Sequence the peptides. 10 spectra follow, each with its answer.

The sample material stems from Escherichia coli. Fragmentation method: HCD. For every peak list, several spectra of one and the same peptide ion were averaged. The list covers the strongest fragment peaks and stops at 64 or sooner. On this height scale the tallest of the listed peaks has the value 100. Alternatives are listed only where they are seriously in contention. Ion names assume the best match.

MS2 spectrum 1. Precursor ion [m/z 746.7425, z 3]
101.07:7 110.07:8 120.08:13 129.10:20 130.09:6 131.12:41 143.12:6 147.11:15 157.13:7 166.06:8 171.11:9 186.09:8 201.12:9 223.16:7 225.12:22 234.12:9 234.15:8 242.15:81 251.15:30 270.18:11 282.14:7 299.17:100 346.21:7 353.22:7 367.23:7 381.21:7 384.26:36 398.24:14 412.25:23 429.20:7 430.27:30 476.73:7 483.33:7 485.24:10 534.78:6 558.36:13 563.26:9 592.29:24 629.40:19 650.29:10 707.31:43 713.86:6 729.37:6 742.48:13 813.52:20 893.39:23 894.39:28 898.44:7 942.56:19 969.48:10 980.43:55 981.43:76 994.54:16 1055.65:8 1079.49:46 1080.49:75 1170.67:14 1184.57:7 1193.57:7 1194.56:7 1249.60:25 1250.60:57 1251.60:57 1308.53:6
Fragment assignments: 147.11 y1 +K | 234.15 y2 +S | 430.27 y4 +PV | 558.36 y5 +K | 629.40 y6 +A | 742.48 y7 +I | 813.52 y8 +A | 942.56 y9 +E | 1055.65 y10 +I | 1170.67 y11 +D | 994.54 y18++ | 251.15 b2 +LH | 898.44 b7 | 969.48 b8 +A | 485.24 b8++ | 534.78 b9++ +V | 592.29 b10++ +D | 129.10 y1-H2O | 130.09 y1-NH3 | 412.25 y4-H2O | 476.73 b8-NH3++ | 223.16 a2 | 299.17 QAV internal | 384.26 AIAK internal | 429.20 DIEA internal | 101.07 immonium Q | 110.07 immonium H | 120.08 immonium F
Peptide matches: {"LHKEDFQAVDIEAIAKPVSK": "almost certain"}

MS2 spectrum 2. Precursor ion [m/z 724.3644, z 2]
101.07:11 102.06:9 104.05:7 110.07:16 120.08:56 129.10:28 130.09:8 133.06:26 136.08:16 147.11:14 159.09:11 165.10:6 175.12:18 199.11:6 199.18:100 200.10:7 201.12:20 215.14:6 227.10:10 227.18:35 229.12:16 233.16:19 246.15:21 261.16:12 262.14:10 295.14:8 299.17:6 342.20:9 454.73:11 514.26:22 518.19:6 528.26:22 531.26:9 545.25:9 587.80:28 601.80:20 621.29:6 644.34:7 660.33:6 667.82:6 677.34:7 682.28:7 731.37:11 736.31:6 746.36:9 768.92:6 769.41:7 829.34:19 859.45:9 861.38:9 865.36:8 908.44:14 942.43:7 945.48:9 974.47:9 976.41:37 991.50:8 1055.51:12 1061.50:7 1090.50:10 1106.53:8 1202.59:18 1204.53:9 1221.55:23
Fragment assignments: 133.06 y1 +N | 246.15 y2 +I | 677.34 y5 +HFF | 991.50 y8 +GKE | 1106.53 y9 +D | 1221.55 y10 +D | 667.82 y11++ +L | 227.18 b2 +LL | 342.20 b3 +D | 908.44 b8 | 454.73 b8++ | 1055.51 b9 +F | 528.26 b9++ | 1202.59 b10 +F | 601.80 b10++ | 229.12 y2-NH3 | 974.47 y8-NH3 | 545.25 y9-NH3++ | 1204.53 y10-NH3 | 199.18 a2 | 233.16 FI-CO internal | 261.16 FI internal | 295.14 FF internal | 102.06 immonium E | 110.07 immonium H | 120.08 immonium F
Peptide matches: {"LLDDGKEHFFIN": "almost certain"}

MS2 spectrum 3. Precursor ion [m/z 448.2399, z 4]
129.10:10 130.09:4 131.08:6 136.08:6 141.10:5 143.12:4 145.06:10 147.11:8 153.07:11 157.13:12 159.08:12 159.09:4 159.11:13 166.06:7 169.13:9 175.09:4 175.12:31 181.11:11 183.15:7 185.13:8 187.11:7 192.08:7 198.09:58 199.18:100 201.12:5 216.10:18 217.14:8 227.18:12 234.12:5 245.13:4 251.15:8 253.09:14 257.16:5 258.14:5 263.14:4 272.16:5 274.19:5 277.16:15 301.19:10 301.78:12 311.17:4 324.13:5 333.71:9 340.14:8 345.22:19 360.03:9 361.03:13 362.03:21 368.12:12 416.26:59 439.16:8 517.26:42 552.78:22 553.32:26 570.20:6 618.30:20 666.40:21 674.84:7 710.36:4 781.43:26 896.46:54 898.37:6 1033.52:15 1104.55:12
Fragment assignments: 175.12 y1 +R | 274.19 y2 +V | 345.22 y3 +A | 416.26 y4 +A | 553.32 y5 +H | 277.16 y5++ | 666.40 y6 +L | 333.71 y6++ | 781.43 y7 +D | 896.46 y8 +D | 1033.52 y9 +H | 517.26 y9++ | 1104.55 y10 +A | 552.78 y10++ | 618.30 y11++ +M | 674.84 y12++ +L | 710.36 y13++ +A | 227.18 b2 +LI | 257.16 y2-NH3 | 199.18 a2 | 131.08 SA-CO internal | 145.06 GS internal | 157.13 AL-CO internal | 159.08 SA internal | 185.13 AL internal | 198.09 GSA-H2O internal | 216.10 GSA internal | 217.14 LM-CO internal | 245.13 LM internal | 251.15 LH internal | 253.09 HD internal | 258.14 IGS internal | 272.16 SAL internal | 324.13 AHD internal | 340.14 MAH internal | 368.12 HDD internal | 439.16 AHDD internal
Peptide matches: {"LIGSALMAHDDLHAAVR": "almost certain"}

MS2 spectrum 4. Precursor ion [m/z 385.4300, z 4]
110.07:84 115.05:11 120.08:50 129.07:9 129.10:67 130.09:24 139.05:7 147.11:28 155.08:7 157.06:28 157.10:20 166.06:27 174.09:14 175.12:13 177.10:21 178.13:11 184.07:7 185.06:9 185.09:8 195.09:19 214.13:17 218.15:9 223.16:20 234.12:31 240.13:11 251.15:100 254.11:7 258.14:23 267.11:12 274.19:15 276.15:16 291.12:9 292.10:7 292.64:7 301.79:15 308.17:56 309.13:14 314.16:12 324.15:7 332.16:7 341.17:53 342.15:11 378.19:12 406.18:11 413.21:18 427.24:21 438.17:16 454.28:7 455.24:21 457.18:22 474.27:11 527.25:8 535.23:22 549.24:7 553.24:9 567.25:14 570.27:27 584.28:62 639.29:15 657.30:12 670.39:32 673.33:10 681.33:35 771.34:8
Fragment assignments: 147.11 y1 +K | 276.15 y2 +E | 413.21 y3 +H | 527.25 y4 +N | 584.28 y5 +G | 292.64 y5++ | 681.33 y6 +P | 341.17 y6++ | 251.15 b2 +LH | 308.17 b3 +G | 455.24 b4 +F | 570.27 b5 +D | 657.30 b6 +S | 771.34 b7 +N | 129.10 y1-H2O | 130.09 y1-NH3 | 258.14 y2-H2O | 567.25 y5-NH3 | 332.16 y6-H2O++ | 639.29 b6-H2O | 223.16 a2 | 427.24 a4 | 155.08 PG internal | 157.10 SP-CO internal | 185.09 SP internal | 195.09 HG internal | 267.11 HE internal | 309.13 GNH internal | 342.15 HGF internal | 406.18 PGNH internal | 438.17 GNHE internal | 457.18 HGFD internal | 535.23 PGNHE internal | 110.07 immonium H | 120.08 immonium F
Peptide matches: {"LHGFDSNSPGNHEK": "almost certain"}

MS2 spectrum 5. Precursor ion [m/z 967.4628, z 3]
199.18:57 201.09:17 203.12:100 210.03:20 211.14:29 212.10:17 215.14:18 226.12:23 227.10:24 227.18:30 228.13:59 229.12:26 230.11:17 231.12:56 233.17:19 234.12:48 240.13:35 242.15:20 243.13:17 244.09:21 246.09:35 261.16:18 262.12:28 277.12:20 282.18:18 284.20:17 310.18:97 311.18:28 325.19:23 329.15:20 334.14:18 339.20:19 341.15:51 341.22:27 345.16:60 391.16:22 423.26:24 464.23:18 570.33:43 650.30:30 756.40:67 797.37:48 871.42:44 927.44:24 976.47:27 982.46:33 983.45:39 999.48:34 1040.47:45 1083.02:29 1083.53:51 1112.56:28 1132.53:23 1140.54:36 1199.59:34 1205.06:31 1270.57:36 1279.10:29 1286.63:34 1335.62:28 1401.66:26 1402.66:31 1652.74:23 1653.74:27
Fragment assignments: 650.30 y6 | 797.37 y7 +F | 983.45 y8 +W | 1040.47 y9 +G | 1270.57 y11 +TE | 227.18 b2 +LI | 284.20 b3 +G | 999.48 b9-H2O | 1112.56 b10-H2O | 1199.59 b11-H2O | 199.18 a2
Peptide matches: {"LIGFYDHNGISIDGKTEGWFTDDTAK": "highly likely"}

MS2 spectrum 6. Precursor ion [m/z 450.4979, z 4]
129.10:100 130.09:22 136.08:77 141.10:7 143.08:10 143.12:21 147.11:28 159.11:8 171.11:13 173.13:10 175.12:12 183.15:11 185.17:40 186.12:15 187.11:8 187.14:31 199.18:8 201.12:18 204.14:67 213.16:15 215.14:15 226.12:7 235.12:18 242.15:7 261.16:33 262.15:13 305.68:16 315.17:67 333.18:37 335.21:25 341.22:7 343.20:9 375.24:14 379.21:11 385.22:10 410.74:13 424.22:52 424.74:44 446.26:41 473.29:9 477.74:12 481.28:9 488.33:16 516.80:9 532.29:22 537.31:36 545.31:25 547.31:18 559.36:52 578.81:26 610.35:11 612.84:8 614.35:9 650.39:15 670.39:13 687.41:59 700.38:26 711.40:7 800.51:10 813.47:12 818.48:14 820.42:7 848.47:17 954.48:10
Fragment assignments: 147.11 y1 +K | 204.14 y2 +G | 333.18 y3 +E | 446.26 y4 +L | 547.31 y5 +T | 343.20 b3 +KVD | 614.35 b6 +IGT | 711.40 b7 +P | 848.47 b8 +H | 424.74 b8++ | 481.28 b9++ +I | 516.80 b10++ +A | 545.31 b11++ +G | 129.10 y1-H2O | 130.09 y1-NH3 | 186.12 y2-H2O | 187.11 y2-NH3 | 315.17 y3-H2O | 820.42 y8-H2O | 242.15 IAG internal | 379.21 HIAG internal | 136.08 immonium Y
Peptide matches: {"KVDIGTPHIAGYTLEGK": "almost certain"}

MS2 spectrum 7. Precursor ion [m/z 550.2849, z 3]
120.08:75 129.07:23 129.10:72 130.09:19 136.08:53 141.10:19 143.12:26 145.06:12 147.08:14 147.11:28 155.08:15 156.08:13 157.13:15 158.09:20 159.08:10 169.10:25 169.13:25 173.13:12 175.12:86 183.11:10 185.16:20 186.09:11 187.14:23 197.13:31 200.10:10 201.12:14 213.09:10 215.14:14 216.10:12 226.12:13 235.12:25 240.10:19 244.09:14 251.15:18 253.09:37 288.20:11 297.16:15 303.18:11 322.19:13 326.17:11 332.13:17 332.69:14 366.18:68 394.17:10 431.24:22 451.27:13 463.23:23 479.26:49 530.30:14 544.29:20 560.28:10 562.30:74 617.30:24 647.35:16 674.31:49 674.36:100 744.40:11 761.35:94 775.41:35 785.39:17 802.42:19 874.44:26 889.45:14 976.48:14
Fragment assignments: 175.12 y1 +R | 303.18 y2 +Q | 431.24 y3 +Q | 560.28 y4 +E | 617.30 y5 +G | 674.31 y6 +G | 761.35 y7 +S | 874.44 y8 +L | 366.18 b3 +LDH | 479.26 b4 +L | 647.35 b6 +PA | 775.41 b7 +Q | 158.09 y1-NH3 | 201.12 a2 | 451.27 a4 | 544.29 precursor-H2O+++ | 244.09 GGE internal | 297.16 PAQ internal | 463.23 DHLP internal
Peptide matches: {"LDHLPAQLSGGEQQR": "almost certain"}

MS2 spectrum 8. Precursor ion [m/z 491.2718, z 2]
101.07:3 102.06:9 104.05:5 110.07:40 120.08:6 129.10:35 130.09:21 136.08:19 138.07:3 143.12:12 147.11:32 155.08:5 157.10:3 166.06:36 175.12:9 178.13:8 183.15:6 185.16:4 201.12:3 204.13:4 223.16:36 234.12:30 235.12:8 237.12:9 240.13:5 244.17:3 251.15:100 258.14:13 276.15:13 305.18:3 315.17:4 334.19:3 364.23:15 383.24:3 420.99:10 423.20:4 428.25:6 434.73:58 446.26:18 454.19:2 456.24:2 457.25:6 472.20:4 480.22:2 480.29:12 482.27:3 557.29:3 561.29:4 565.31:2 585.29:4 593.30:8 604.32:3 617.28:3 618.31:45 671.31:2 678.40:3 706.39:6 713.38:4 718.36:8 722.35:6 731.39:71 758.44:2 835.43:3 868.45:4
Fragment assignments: 147.11 y1 +K | 276.15 y2 +E | 446.26 y4 +GL | 561.29 y5 +N[Deamidated] | 618.31 y6 +G | 731.39 y7 +I | 868.45 y8 +H | 434.73 y8++ | 251.15 b2 +LH | 364.23 b3 +I | 593.30 b6 +GN[Deamidated]G | 706.39 b7 +L | 835.43 b8 +E | 129.10 y1-H2O | 130.09 y1-NH3 | 258.14 y2-H2O | 428.25 y4-H2O | 713.38 y7-H2O | 223.16 a2 | 565.31 a6 | 678.40 a7 | 482.27 precursor-H2O++ | 423.20 HIGN[Deamidated] internal | 102.06 immonium E | 110.07 immonium H
Peptide matches: {"LHIGN[Deamidated]GLEK": "almost certain"}

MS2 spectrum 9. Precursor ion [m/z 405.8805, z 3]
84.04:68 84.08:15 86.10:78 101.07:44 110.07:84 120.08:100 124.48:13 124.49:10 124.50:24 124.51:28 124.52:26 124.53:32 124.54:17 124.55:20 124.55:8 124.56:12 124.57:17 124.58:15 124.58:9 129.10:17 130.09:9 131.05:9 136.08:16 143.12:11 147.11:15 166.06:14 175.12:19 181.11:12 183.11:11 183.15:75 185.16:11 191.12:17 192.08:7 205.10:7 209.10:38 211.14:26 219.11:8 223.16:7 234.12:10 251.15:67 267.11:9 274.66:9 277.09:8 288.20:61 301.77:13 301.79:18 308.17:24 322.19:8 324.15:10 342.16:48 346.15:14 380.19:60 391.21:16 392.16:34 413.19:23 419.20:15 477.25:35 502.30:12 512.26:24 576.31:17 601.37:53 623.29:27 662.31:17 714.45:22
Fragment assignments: 205.10 y1 +W | 342.16 y2 +H | 413.19 y3 +A | 512.26 y4 +V | 251.15 b2 +LH | 380.19 b3 +E | 477.25 b4 +P | 576.31 b5 +V | 324.15 y2-H2O | 623.29 y5-NH3 | 223.16 a2 | 308.17 VAH internal | 84.04 immonium E-H2O | 86.10 immonium L/I | 101.07 immonium Q | 110.07 immonium H
Peptide matches: {"LHEPVQVAHW": "almost certain"}

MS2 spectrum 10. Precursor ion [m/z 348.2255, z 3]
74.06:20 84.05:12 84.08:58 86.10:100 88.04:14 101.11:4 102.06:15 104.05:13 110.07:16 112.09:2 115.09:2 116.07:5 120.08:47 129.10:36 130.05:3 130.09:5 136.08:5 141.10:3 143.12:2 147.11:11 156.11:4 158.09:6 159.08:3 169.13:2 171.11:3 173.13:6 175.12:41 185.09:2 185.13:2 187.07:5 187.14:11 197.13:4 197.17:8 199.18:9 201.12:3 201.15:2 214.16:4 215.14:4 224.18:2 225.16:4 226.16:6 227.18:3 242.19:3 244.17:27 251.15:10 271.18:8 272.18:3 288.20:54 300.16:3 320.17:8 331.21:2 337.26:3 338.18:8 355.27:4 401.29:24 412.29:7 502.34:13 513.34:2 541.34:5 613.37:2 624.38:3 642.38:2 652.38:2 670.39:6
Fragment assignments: 175.12 y1 +R | 288.20 y2 +L | 401.29 y3 +L | 201.15 y3++ | 502.34 y4 +T | 242.19 b2 +KL | 355.27 b3 +L | 412.29 b4 +G | 541.34 b5 +E | 642.38 b6 +T | 158.09 y1-NH3 | 613.37 y5-H2O | 670.39 y6-H2O | 224.18 b2-H2O | 225.16 b2-NH3 | 337.26 b3-H2O | 169.13 b3-H2O++ | 624.38 b6-H2O | 101.11 a1 | 513.34 a5 | 143.12 LG-CO internal | 159.08 GE-CO internal | 171.11 LG internal | 187.07 GE internal | 187.14 TL-CO internal | 197.13 TL-H2O internal | 199.18 LL-CO internal | 215.14 TL internal | 227.18 LL internal | 300.16 LGE internal | 74.06 immonium T | 84.05 immonium E-H2O | 84.08 immonium K-NH3 | 86.10 immonium L/I | 102.06 immonium E | 112.09 immonium R-NH3
Peptide matches: {"KLLGETLLR": "almost certain"}